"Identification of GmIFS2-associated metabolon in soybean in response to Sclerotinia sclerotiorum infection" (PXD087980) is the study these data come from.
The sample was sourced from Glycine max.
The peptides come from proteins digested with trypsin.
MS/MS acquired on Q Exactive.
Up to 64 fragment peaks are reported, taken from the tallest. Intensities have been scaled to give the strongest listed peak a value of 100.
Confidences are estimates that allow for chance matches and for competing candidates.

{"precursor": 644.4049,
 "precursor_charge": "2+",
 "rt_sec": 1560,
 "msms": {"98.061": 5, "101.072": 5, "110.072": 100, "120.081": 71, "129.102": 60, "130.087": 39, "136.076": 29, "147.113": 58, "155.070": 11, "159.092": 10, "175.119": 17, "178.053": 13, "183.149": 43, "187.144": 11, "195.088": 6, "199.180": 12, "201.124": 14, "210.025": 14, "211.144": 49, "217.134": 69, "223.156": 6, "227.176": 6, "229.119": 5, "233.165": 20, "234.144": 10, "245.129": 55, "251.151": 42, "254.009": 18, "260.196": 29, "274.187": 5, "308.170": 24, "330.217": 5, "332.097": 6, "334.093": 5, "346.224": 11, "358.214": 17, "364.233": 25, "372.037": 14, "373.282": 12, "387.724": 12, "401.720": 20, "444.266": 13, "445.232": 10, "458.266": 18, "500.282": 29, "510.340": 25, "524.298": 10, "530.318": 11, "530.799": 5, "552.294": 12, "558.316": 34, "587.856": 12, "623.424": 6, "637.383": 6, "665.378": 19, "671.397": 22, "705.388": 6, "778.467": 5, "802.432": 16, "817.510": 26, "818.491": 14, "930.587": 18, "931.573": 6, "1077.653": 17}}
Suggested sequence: LPFIGHLHLLK 99%
Mods: none; Calculated mass: 1286.7863 Da; Precursor mass error: +6.9 ppm; Explained intensity: 68%; Cleavages seen: 9 of 10
Labelled peaks:
110.072 Imm-H
120.081 Imm-F
129.102 y1-18
130.087 y1-17
147.113 y1
183.149 a2
195.088 internal-GH
199.180 internal-LL-28
211.144 b2
217.134 internal-PF-28
223.156 internal-HL-28
227.176 internal-LL
245.129 internal-PF
251.151 internal-HL
260.196 y2
308.170 internal-IGH
330.217 a3
358.214 b3
364.233 internal-LHL
373.282 y3
445.232 internal-GHLH
458.266 b8^2
510.340 y4
552.294 internal-PFIGH
587.856 y10^2
623.424 y5
637.383 a6
665.378 b6
778.467 b7
817.510 y7
930.587 y8
1077.653 y9